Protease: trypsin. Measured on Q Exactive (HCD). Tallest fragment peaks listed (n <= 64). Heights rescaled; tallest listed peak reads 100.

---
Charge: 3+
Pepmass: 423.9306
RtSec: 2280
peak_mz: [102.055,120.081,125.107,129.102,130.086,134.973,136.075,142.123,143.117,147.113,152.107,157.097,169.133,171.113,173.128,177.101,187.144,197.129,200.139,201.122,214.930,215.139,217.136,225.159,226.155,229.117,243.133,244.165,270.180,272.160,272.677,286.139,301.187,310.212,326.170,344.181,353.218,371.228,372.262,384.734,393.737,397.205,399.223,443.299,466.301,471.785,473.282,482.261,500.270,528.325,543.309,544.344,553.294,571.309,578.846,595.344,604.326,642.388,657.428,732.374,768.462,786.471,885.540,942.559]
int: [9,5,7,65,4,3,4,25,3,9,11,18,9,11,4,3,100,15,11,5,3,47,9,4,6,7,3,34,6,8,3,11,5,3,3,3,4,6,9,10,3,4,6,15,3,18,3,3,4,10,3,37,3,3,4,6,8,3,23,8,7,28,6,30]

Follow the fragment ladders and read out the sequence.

For precursor m/z 423.9306 and charge 3+: neutral mass 1268.770 Da.

y ladder from the C-terminus, baseline water + proton = 19.018:
y1 147.113: +128.095 = K
y2 244.165: +97.052 = P
y3 372.262: +128.097 = K
y4 443.299: +71.037 = A
y5 544.344: +101.045 = T
y6 657.428: +113.084 = L/I
y7 786.471: +129.043 = E
y8 885.540: +99.069 = V
y9 942.559: +57.019 = G
The gap from the last y ion to the whole peptide (MH+) is 327.22, which corresponds to residues left unassigned

The steps fix [327.22 Da]GVELTAKPK, where a mass stands for residues that they leave open. L = Leu or Ile.

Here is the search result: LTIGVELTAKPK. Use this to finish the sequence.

The gap of 327.22 is LTI, calculated 327.216.
The whole peptide comes to 1268.770 Da, against 1268.770 measured.

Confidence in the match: 99%
Marked peaks:
102.055  immonium E
129.102  y1-H2O
130.086  y1-NH3
143.117  internal IG-CO
147.113  y1
157.097  internal GV
171.113  internal IG
187.144  a2
197.129  b2-H2O
200.139  internal AK
201.122  internal VE-CO
215.139  b2
226.155  y2-H2O
229.117  internal VE
243.133  internal EL
244.165  y2
270.180  internal IGV
272.160  internal TIG
272.677  y5 2+
286.139  internal GVE
301.187  internal TAK
310.212  b3-H2O
326.170  internal ELT-H2O
344.181  internal ELT
371.228  internal TIGV
372.262  y3
384.734  y7-H2O 2+
393.737  y7 2+
399.223  internal IGVE
443.299  y4
466.301  b5-H2O
471.785  y9 2+
528.325  y10 2+
544.344  y5
578.846  y11 2+
595.344  b6-H2O
657.428  y6
768.462  y7-H2O
786.471  y7
885.540  y8
942.559  y9